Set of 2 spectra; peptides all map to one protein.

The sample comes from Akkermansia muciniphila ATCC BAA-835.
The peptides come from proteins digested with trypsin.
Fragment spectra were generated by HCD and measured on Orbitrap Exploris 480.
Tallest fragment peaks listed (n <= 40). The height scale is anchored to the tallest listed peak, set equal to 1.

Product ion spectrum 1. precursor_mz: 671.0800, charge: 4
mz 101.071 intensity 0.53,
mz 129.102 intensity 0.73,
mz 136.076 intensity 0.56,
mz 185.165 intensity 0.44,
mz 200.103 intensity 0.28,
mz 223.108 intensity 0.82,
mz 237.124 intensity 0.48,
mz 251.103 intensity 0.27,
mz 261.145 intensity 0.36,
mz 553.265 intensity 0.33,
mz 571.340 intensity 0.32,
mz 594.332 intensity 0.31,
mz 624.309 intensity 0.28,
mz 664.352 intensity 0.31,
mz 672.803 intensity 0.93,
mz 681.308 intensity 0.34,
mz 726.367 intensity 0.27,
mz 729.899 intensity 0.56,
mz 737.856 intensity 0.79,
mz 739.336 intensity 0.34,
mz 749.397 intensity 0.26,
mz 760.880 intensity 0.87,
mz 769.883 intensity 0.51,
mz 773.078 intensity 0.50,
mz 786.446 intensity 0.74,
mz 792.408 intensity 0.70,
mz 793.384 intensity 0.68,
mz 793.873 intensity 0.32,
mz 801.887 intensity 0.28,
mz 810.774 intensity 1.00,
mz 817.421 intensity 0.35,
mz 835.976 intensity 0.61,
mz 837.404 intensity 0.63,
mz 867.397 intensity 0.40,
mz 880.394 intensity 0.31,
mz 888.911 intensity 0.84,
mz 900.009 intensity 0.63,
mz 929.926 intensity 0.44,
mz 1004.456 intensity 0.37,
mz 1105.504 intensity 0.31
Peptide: YMKGLAQLCAQIQQTHQDASGSFR [0.99]
Marked peaks:
ion	m/z
immonium Q	101.071
immonium Y	136.076
internal AQ	200.103
y6	624.309
b6	664.352
y12-NH3^2	672.803
y12^2	681.308
y13^2	737.856
y7	739.336
b7	792.408
y14^2	801.887
y15^2	837.404
y8	867.397
y16-NH3^2	880.394
y16^2	888.911
y9	1004.456
y10	1105.504

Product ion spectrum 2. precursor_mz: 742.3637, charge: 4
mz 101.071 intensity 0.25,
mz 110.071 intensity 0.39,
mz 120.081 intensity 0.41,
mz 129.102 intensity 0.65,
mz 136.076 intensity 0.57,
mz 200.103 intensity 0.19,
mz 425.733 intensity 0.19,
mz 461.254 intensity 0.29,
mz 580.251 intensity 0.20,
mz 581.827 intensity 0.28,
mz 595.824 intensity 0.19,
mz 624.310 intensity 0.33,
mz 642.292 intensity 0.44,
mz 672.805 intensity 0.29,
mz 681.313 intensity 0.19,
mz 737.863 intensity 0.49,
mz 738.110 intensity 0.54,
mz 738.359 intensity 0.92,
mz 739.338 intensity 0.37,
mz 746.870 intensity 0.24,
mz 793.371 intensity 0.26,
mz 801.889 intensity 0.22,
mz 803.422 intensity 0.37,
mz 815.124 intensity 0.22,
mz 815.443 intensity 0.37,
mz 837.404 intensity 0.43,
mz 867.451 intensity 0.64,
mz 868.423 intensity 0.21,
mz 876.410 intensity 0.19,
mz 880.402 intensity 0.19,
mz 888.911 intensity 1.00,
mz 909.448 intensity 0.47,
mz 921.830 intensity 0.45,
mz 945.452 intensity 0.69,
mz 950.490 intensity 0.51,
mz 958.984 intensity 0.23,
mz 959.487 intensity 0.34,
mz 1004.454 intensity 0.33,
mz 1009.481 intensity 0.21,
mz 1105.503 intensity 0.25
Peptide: ERYMKGLAQLCAQIQQTHQDASGSFR [0.99]
Marked peaks:
ion	m/z
immonium Q	101.071
immonium H	110.071
immonium F	120.081
immonium Y	136.076
internal AQ	200.103
b4	580.251
b10^2	595.824
y6	624.310
y12-NH3^2	672.805
y12^2	681.313
y13^2	737.863
parent-NH3^4	738.110
b13-NH3^2	738.359
y7	739.338
b13^2	746.870
y14-NH3^2	793.371
y14^2	801.889
b14^2	803.422
y15^2	837.404
b15^2	867.451
y16-NH3^2	880.402
y16^2	888.911
y17^2	945.452
y9	1004.454
y18^2	1009.481
y10	1105.503

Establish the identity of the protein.
RNA polymerase sigma factor SigA (sigA, B2UM02).

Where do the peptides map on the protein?
ERYMKGLAQLCAQIQQTHQDASGSFR (317-342), YMKGLAQLCAQIQQTHQDASGSFR (319-342).

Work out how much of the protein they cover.
Sequence coverage: 26/688 residues, 4%.